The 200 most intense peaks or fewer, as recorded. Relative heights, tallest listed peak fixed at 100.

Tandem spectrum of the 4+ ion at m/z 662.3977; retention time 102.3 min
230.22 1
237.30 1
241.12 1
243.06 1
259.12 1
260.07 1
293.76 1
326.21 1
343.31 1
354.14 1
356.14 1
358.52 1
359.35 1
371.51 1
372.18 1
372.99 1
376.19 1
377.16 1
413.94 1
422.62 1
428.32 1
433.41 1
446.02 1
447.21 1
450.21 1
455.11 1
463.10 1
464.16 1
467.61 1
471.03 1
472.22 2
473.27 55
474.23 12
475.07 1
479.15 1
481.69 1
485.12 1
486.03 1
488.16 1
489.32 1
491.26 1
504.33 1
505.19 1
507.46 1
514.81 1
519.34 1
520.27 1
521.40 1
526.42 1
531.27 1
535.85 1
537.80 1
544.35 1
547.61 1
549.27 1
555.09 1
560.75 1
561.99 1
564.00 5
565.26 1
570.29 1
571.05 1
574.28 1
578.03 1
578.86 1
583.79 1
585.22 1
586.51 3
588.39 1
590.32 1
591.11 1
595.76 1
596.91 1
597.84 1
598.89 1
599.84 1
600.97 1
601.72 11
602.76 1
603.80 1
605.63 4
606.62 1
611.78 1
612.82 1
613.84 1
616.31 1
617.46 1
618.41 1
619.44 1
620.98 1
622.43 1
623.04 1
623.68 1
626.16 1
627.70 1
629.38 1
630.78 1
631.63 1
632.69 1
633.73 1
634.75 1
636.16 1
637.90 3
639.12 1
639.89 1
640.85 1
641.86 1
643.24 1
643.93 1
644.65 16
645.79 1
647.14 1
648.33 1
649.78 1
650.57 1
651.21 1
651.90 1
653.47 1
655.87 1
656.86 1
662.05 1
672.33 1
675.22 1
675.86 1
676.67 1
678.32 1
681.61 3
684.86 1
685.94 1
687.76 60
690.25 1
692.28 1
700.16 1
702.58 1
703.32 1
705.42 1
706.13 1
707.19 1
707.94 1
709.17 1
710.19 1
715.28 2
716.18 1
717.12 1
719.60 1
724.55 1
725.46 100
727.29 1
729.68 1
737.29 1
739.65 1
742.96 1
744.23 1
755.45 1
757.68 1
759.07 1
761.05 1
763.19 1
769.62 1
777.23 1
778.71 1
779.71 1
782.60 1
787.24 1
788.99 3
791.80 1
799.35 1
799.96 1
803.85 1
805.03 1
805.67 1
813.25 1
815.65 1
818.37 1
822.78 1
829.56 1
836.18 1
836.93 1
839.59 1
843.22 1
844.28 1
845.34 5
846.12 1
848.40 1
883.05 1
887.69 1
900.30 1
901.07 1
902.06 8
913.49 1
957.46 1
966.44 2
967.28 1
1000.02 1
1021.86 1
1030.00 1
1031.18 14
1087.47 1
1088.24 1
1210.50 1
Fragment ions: 473.27 = y(2) +PK[TMT6plex]; 586.51 = y(3) +L; 637.90 = b(7)²⁺; 681.61 = b(8)²⁺ +S; 788.99 = b(10)²⁺ +SQ; 845.34 = b(11)²⁺ +L; 902.06 = b(12)²⁺ +L; 1031.18 = b(14)²⁺ +EE; 474.23 = y(2) M+1
Interpretation: [TMT6plex]-K[TMT6plex]IDFVNVSSQLLEELPK[TMT6plex]
Assignment confidence: very strong
Modifications: a TMT 6/10/11-plex tag on the N-terminus, a TMT 6/10/11-plex tag on K1 and a TMT 6/10/11-plex tag on K17
Chemical formula: C113[13C]12H207N24[15N]3O34
Calculated mass: 2645.5612 Da
Explained intensity: 30%
Bond coverage: 7 of 16
From protein: Exocyst complex component 1 (Exoc1, Q6P1Y9)
Protein positions: 126-142
Protein's organism: Mus musculus
Residues whose order the peaks leave open: K1-V7, S9-Q10, P16-K17

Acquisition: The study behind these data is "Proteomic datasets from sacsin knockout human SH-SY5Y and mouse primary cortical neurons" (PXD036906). Material from Mus musculus was analysed. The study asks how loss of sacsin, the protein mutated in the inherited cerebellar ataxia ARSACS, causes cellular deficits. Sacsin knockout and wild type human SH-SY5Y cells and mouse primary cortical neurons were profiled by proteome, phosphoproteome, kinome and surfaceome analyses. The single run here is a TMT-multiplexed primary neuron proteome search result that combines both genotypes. Lysates acetone precipitated, reduced, alkylated, trypsin digested, TMT labelled and mixed, high pH reversed-phase fractionated into 24 concatenated fractions; nanoLC C18 on Orbitrap Fusion Lumos in SPS-MS3 mode. Protein cleavage by trypsin. Fragmented using CID. The fragment scans are low resolution (about ±0.5 m/z).